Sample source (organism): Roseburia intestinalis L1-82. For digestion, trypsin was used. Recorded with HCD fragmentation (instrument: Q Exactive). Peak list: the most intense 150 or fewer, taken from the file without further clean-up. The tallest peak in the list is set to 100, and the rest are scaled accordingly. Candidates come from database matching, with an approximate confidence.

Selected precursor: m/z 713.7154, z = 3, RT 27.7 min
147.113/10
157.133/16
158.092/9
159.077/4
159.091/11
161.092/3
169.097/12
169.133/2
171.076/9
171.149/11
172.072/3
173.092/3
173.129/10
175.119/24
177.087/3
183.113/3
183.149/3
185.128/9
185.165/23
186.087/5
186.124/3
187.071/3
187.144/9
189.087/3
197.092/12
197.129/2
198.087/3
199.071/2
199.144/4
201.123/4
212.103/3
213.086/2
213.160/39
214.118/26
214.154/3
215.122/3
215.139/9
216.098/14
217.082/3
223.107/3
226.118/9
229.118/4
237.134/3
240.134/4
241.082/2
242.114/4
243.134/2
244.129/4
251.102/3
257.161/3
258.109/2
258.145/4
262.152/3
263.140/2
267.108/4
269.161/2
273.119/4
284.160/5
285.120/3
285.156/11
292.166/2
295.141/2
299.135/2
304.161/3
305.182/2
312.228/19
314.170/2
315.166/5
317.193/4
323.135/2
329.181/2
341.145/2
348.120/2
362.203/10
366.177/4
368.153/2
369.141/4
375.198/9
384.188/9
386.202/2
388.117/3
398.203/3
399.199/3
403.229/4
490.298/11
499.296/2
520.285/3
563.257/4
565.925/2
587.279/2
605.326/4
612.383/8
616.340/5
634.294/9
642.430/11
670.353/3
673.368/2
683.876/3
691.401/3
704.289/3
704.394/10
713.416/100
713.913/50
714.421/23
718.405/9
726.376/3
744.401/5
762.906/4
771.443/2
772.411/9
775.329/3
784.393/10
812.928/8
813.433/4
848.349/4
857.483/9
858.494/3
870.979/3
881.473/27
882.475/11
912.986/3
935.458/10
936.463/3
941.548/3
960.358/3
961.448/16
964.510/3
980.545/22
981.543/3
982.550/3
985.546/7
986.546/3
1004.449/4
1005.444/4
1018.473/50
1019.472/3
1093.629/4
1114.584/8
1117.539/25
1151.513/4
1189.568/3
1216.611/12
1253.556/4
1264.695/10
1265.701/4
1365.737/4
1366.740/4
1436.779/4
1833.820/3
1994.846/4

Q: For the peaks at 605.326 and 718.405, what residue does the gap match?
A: Observed 113.079, residue mass 113.084, matched to leucine or isoleucine (L/I).

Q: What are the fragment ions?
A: 147.113 y1 | 173.092 y3-NH3 2+ | 186.124 a2 | 197.092 b2-NH3 | 214.118 b2 | 215.122 b2 isotope | 257.161 y2-H2O | 258.145 y2-NH3 | 273.119 internal-TGN | 285.156 internal-GNI | 315.166 b3 | 362.203 y3 | 384.188 b4-H2O | 386.202 internal-TGNI | 490.298 y4 | 605.326 y5 | 718.405 y6 | 812.928 y15 2+ | 813.433 y15 2+ isotope | 881.473 y7 | 882.475 y7 isotope | 912.986 y17 2+ | 980.545 y8 | 981.543 y8 isotope | 982.550 y8 2nd isotope | 1093.629 y9 | 1264.695 y11 | 1265.701 y11 isotope | 1365.737 y12 | 1366.740 y12 isotope | 1436.779 y13

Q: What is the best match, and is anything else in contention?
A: VNTSITSATGNIVYLDKSQK
Probability correct: 99%

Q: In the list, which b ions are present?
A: b2 and b3.

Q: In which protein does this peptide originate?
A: Twitching motility protein PilT (ROSINTL182_08258, C7GEA6), residues 23 to 42 (shared; other genes: 1).

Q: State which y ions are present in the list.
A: y1, y3, y4, y5, y6, y7, y8, y9, y11, y12, y13, y15 and y17.

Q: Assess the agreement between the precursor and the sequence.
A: Expected m/z 713.7146; deviation +1.1 ppm.